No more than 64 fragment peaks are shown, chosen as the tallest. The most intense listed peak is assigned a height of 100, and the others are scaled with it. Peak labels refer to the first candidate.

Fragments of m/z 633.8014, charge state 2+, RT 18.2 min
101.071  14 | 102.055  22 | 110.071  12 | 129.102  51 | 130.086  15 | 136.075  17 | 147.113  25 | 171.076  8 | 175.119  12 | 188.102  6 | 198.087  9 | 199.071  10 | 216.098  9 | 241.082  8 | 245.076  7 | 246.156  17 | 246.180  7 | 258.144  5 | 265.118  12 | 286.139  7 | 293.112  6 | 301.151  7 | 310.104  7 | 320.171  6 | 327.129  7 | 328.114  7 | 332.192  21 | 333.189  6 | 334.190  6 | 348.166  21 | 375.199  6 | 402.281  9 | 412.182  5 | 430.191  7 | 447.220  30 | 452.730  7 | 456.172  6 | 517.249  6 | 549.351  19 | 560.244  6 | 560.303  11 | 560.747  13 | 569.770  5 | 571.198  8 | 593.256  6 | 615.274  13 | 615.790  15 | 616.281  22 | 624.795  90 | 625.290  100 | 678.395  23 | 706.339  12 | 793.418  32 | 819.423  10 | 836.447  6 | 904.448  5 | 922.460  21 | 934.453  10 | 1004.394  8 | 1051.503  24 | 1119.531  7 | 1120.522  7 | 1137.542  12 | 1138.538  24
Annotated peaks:
147.113 y1 +K
246.180 y2 +V
402.281 y3 +R
549.351 y4 +F
678.395 y5 +E
793.418 y6 +D
922.460 y7 +E
1051.503 y8 +E
1138.538 y9 +S
569.770 y9^2
216.098 b2 +QS
560.747 b9^2
129.102 y1-18
130.086 y1-17
904.448 y7-18
452.730 y7-18^2
517.249 y8-18^2
1120.522 y9-18
198.087 b2-18
199.071 b2-17
327.129 b3-18
328.114 b3-17
456.172 b4-18
571.198 b5-18
1004.394 b8-17
101.071 a1
188.102 a2
624.795 precursor-18^2
625.290 precursor-17^2
245.076 int ED
102.055 immonium E
Putative peptide: QSEEDEFRVK [99%]
Modified residues: none; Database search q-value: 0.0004; Organism: Homo sapiens; Precursor neutral mass: 1265.588 Da; Order taken from the database: none

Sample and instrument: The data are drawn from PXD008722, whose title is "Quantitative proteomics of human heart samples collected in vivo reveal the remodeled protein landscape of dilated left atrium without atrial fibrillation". The biological material was derived from Homo sapiens. The sample: material: right atrium biopsy; clinical group: mitral valve regurgitation; fraction: 5. Digestion was done with trypsin. MS2 spectra: HCD, acquired on Q Exactive.